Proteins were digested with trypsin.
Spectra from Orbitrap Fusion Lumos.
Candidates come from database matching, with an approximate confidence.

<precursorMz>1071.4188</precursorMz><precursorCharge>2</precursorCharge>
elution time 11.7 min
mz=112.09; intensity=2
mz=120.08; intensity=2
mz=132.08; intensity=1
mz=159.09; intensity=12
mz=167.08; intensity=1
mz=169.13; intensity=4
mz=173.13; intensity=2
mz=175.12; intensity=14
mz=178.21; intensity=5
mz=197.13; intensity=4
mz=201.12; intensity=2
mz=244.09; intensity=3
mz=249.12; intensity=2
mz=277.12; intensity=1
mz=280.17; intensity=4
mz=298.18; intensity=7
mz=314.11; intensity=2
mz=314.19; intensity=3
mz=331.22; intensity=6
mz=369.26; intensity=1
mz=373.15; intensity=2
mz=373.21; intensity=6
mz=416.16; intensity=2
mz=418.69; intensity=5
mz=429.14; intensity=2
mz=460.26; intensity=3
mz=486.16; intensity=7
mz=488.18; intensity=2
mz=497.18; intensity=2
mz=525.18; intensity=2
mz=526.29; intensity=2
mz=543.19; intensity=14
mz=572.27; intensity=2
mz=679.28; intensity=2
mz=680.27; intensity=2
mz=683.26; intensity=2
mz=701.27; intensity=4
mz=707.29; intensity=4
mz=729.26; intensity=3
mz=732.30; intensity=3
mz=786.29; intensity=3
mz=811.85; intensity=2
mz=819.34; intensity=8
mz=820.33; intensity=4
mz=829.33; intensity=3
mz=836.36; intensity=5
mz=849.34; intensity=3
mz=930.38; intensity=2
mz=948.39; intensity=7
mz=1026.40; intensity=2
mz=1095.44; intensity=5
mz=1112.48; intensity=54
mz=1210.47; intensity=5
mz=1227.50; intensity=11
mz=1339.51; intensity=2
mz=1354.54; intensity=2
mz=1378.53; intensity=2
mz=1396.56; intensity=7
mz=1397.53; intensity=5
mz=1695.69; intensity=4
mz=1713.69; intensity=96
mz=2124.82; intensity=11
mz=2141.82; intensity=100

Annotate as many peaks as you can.
175.12 (y1), 331.22 (y2), 460.26 (y3), 836.36 (y6), 1112.48 (y8), 1227.50 (y9), 707.29 (y11++), 1713.69 (y14), 314.11 (b3), 429.14 (b4), 486.16 (b5), 543.19 (b6), 729.26 (b7), 786.29 (b8), 314.19 (y2-NH3), 572.27 (y4-NH3), 732.30 (y5-NH3), 819.34 (y6-NH3), 948.39 (y7-NH3), 1095.44 (y8-NH3), 1210.47 (y9-NH3), 1339.51 (y10-NH3), 1695.69 (y14-H2O), 525.18 (b6-H2O), 701.27 (a7), 2141.82 (prec), 244.09 (internal-ADG), 249.12 (internal-FE-CO), 277.12 (internal-FE), 416.16 (internal-DGGW), 488.18 (internal-WGED), 112.09 (R-NH3 immonium), 120.08 (F immonium), 159.09 (W immonium)

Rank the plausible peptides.
(pyro)-QMADGGWGEDFESC(cam)EERR - confident

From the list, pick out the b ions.
b3, b4, b5, b6, b7 and b8.

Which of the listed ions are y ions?
y1, y2, y3, y6, y8, y9, y11 and y14.

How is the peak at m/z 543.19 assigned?
The peak at m/z 543.19 is b6: the first 6 residues (QMADGG), charge 1+.

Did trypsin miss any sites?
Yes, 1: after R17.